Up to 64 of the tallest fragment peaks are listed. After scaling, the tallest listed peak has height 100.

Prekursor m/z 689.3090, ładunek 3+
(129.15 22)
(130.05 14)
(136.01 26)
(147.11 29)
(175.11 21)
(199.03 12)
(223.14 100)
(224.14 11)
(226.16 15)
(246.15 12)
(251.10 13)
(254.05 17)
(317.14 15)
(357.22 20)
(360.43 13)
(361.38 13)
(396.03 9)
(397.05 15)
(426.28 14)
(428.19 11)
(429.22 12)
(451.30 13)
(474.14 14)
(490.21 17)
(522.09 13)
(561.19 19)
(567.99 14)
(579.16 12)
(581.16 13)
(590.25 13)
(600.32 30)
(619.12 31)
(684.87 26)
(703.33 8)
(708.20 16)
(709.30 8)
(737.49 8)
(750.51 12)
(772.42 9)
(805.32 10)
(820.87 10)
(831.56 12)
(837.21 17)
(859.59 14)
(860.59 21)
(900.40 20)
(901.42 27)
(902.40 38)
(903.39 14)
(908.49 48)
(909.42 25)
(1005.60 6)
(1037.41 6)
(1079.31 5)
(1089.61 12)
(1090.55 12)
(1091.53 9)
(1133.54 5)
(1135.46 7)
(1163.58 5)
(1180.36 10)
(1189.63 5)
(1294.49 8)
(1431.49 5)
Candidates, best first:
1. SYPGVMHNTNQEEMMAVK [99%]
Modified residues: none | Molecular formula: C86H136N24O29S3 | Share of listed intensity explained: 35% | Backbone bonds with an ion: 12 of 17 | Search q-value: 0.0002 | Organism: Xenopus laevis | Order taken from the database: S1-Y2, P3-G4, V5-M6, N10-Q11
Ion assignments: 136.01 -> imm Y; 147.11 -> y1; 223.14 -> a2; 246.15 -> y2; 251.10 -> b2; 317.14 -> y3; 561.19 -> y5-H2O; 579.16 -> y5; 708.20 -> y6; 709.30 -> y6 iso1; 772.42 -> b7; 831.56 -> y14^2; 837.21 -> y7; 908.49 -> y16^2; 1079.31 -> y9; 1163.58 -> y10-NH3; 1180.36 -> y10; 1294.49 -> y11; 1431.49 -> y12

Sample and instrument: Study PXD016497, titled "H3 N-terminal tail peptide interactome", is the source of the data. Sample source (organism): Xenopus laevis. Sample details: material: egg extract; extract: biotinylated H3.3 N-terminal tail peptide pull-down, streptavidin beads. The peptides come from proteins digested with trypsin. Instrument: Orbitrap Fusion; fragmentation: HCD. Fragment m/z values are accurate only to about 0.5.